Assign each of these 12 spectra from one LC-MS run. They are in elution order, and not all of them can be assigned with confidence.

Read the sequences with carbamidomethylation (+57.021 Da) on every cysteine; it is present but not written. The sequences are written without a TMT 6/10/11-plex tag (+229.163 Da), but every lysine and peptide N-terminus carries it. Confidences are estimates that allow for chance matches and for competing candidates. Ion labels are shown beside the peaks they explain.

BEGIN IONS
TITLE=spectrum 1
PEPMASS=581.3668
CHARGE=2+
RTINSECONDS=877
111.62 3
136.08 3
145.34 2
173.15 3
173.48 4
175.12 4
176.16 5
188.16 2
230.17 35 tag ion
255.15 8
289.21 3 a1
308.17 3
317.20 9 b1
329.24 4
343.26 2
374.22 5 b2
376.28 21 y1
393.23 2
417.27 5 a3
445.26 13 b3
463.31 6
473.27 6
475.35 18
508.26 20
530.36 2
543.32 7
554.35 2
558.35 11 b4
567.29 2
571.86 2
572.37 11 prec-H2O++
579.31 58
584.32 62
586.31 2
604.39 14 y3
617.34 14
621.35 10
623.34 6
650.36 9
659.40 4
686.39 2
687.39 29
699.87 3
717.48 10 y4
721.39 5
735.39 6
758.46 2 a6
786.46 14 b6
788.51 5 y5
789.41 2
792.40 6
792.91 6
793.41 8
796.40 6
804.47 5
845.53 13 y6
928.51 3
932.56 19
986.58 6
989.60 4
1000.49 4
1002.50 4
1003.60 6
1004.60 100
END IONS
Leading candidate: SGALDIK
Confidence: uncertain, 60%

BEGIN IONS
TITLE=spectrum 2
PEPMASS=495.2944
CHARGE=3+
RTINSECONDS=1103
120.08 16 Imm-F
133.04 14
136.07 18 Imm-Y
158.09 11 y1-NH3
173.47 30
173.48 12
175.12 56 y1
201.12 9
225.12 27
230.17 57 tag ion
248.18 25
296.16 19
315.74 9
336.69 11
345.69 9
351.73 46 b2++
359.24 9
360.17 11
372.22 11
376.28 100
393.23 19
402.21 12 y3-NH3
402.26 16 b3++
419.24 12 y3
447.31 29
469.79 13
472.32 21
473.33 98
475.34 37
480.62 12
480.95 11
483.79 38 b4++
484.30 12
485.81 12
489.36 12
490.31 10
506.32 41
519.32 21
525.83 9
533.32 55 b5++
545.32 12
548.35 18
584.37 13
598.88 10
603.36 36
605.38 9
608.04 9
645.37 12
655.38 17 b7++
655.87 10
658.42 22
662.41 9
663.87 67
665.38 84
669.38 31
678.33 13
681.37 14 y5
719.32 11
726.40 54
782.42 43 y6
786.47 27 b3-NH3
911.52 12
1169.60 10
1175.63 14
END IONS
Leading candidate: KDTYVPFR
Confidence: favoured, 70%

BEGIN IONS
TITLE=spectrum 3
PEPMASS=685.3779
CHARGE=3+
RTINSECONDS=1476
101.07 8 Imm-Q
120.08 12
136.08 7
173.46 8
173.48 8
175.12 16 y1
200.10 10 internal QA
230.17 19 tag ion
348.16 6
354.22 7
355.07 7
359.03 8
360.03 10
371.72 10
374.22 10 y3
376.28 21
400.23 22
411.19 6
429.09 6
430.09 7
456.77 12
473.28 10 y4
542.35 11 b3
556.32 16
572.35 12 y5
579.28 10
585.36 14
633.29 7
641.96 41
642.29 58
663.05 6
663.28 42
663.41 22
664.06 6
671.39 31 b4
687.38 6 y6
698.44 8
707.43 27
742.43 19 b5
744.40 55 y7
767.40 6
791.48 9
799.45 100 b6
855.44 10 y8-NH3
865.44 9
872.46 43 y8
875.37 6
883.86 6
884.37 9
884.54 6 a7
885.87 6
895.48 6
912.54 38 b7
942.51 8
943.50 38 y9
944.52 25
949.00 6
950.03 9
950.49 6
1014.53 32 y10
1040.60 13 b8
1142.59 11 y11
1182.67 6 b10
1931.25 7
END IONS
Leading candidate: QALEAGLQAAQGDVVQAR
Confidence: secure, 99%
Mods: only the fixed ones; Calculated mass: 2053.1119 Da; Matched intensity: 49%; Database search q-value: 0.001; Protein match: Uncharacterized protein (CHLRE_14g613652v5, A0A2K3CXJ5); Protein's organism: Chlamydomonas reinhardtii

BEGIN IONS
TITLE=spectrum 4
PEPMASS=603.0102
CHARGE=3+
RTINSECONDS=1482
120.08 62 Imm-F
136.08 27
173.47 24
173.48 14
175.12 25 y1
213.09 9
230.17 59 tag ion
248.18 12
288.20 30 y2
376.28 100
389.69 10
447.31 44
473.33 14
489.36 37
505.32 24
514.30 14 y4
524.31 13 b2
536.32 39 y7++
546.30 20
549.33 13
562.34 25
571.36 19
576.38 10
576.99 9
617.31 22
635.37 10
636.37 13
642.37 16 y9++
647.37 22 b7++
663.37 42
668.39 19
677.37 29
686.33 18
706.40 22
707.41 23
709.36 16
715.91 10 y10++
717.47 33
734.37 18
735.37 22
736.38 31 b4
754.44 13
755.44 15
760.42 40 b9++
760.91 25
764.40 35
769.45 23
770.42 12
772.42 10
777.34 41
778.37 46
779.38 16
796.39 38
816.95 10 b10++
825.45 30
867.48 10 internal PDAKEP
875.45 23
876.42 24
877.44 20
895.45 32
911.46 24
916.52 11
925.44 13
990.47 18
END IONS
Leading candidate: FFPDAKEPELR
Confidence: uncertain, 55%

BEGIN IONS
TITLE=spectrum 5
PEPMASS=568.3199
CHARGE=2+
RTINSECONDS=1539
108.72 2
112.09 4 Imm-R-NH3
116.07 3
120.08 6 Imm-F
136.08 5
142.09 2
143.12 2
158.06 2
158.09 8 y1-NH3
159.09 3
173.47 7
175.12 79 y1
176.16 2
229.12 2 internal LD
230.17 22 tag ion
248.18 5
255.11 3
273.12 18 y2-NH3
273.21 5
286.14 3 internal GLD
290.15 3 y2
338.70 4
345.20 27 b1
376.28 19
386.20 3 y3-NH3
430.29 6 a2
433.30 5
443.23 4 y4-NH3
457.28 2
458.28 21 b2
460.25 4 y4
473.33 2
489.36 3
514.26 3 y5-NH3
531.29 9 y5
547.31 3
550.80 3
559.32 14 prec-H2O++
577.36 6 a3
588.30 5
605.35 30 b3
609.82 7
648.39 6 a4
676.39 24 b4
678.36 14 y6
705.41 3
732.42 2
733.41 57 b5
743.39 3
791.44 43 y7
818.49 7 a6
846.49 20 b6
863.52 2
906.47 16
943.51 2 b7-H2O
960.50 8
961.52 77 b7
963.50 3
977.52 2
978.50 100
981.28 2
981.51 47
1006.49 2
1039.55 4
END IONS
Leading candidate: DLFAGLDR
Confidence: secure, 98%
Mods: only the fixed ones; Calculated mass: 1134.6236 Da; Matched intensity: 64%; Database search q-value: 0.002; Protein match: Uncharacterized protein (CHLRE_03g154950v5, A8J7L6); Protein's organism: Chlamydomonas reinhardtii

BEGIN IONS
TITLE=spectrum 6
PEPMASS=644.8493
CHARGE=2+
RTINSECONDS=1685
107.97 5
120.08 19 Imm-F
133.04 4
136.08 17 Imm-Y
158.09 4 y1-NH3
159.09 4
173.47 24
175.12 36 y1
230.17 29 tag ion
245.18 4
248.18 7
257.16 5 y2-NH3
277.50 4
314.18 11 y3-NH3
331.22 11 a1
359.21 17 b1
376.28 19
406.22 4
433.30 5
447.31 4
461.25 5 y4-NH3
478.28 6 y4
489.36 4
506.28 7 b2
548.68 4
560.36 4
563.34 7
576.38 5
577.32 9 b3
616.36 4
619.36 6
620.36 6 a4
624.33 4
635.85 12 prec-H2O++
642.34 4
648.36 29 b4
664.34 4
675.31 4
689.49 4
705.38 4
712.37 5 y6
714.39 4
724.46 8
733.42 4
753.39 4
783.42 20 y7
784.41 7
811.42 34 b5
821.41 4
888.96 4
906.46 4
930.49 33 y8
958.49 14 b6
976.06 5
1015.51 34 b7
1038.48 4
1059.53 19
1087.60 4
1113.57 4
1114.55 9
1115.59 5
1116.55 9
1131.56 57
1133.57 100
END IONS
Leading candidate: EFAAYFGVR
Confidence: secure, 99%
Mods: only the fixed ones; Calculated mass: 1287.6815 Da; Matched intensity: 48%; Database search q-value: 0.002; Protein match: Uncharacterized protein (CHLRE_06g278212v5, A0A2K3DP61); Protein's organism: Chlamydomonas reinhardtii

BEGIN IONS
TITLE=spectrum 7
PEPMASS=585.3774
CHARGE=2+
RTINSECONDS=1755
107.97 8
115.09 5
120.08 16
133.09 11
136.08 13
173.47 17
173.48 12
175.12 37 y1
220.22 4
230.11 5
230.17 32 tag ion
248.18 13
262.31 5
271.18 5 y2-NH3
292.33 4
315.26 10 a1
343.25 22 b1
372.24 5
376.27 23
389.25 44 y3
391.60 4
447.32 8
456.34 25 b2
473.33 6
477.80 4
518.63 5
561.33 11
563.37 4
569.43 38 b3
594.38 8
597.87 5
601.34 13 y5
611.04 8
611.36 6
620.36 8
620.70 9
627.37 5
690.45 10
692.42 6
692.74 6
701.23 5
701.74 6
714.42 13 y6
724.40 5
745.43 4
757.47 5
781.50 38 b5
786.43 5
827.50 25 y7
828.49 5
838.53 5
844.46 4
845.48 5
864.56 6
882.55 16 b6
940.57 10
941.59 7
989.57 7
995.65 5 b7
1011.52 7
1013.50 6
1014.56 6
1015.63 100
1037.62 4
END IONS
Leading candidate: LLLPDTLR
Confidence: favoured, 80%

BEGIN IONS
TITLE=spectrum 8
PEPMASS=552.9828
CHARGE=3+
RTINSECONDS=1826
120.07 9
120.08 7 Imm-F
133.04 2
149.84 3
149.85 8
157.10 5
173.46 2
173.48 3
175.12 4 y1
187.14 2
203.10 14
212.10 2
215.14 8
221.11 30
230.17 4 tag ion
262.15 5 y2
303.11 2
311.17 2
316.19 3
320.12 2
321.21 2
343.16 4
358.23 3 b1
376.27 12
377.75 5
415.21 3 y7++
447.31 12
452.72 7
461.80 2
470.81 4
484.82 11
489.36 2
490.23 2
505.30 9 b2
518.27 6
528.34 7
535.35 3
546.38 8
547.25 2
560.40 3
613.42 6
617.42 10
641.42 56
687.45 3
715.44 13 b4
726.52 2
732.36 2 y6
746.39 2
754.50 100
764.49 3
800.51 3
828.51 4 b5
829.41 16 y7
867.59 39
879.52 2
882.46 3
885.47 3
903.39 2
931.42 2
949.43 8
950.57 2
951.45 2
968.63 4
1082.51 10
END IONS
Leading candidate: QFPLLPNIQDSR
Confidence: uncertain, 55%

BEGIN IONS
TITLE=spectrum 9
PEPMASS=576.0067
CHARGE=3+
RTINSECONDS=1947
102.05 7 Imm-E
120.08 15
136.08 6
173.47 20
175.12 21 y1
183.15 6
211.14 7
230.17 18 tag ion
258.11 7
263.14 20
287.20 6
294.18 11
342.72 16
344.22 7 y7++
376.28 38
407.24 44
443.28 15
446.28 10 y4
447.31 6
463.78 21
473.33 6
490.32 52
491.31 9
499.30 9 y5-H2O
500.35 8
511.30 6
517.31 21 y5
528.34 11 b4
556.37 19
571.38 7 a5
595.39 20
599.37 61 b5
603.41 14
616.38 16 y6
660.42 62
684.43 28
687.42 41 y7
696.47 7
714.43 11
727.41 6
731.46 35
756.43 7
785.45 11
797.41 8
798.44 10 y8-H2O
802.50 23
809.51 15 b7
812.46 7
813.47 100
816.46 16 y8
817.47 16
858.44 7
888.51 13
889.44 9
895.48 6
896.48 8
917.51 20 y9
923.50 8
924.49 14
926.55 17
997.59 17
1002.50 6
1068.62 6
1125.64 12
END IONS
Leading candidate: GLAGAPLTEAVAASLR
Confidence: secure, 98%
Mods: only the fixed ones; Calculated mass: 1724.9988 Da; Matched intensity: 26%; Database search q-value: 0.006; Protein match: ABC transporter domain-containing protein (CHLRE_17g721000v5, A0A2K3CQA6); Protein's organism: Chlamydomonas reinhardtii

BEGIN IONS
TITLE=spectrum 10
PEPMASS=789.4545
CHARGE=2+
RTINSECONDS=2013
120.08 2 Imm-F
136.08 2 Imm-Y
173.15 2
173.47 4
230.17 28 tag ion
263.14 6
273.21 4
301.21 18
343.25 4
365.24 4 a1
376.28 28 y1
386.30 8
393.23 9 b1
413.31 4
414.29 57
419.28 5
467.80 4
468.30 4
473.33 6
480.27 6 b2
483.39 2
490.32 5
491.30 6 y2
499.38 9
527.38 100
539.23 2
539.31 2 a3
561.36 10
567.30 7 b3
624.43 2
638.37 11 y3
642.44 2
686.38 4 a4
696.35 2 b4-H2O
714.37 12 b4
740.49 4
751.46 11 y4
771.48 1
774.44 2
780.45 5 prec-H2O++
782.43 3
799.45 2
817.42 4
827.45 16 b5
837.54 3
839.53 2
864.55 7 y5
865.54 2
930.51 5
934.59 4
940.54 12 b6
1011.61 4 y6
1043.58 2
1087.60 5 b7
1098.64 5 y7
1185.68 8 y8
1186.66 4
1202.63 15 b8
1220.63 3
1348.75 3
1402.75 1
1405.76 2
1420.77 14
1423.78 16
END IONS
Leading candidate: YSSFILFDK
Confidence: secure, 99%
Mods: only the fixed ones; Calculated mass: 1576.8907 Da; Matched intensity: 39%; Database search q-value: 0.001; Protein match: ABC transporter domain-containing protein (CHLRE_05g241350v5, A0A2K3DT81); Protein's organism: Chlamydomonas reinhardtii

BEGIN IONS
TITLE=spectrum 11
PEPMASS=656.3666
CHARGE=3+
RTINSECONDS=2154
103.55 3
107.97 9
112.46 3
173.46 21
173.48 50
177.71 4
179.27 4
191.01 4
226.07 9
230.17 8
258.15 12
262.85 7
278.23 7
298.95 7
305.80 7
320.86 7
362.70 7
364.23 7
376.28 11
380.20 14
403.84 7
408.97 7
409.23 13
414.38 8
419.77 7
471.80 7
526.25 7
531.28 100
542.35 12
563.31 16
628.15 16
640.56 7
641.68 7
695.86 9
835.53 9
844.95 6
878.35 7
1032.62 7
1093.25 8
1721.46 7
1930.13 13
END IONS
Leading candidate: no peptide assigned

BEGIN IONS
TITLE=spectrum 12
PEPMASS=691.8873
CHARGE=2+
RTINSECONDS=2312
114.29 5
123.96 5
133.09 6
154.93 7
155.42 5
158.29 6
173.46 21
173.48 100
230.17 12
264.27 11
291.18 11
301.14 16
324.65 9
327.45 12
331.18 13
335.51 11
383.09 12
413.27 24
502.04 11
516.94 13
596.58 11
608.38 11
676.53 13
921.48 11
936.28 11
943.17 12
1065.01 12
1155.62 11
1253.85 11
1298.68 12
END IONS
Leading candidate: no peptide assigned

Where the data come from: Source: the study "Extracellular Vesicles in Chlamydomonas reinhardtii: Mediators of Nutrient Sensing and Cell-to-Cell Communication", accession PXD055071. The sample originates from Chlamydomonas reinhardtii. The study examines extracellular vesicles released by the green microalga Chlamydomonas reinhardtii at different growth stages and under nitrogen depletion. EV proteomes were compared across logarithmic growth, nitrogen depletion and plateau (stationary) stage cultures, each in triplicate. The sample: material: extracellular vesicles from culture medium. The proteins underwent trypsin digestion. Precursors were fragmented using HCD; instrument: Orbitrap Fusion.